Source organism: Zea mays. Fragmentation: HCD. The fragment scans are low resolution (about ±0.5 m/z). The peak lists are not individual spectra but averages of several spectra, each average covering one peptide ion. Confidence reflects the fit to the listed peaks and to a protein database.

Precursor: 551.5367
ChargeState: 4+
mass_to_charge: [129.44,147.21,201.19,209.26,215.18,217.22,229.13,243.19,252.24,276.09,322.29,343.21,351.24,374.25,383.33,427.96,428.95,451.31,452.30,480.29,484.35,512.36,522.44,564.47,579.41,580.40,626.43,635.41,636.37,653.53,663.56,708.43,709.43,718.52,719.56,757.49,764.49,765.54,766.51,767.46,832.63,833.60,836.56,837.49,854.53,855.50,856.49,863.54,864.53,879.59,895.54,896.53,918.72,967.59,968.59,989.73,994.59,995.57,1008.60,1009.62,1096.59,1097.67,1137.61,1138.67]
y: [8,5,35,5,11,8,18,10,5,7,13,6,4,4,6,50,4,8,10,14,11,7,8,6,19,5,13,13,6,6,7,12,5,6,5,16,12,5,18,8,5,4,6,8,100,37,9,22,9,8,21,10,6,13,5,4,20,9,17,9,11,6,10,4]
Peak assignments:
147.21  y1 +K
512.36  y4 +HVE
626.43  y5 +N
757.49  y6 +M
854.53  y7 +P
427.96  y7++
967.59  y8 +L
484.35  y8++
1096.59  y9 +E
229.13  b2 +VE
663.56  b6
863.54  b8 +AE
994.59  b9 +M
836.56  y7-H2O
201.19  a2
837.49  y7-NH3 or b15-H2O++
855.50  y7 isotope
864.53  b8 isotope
968.59  y8 isotope
995.57  b9 isotope
1097.67  y9 isotope
Proposed peptide: VEIAHIAEMIELPMNHVEK, 0.99
Chemical formula: C97H159N25O29S2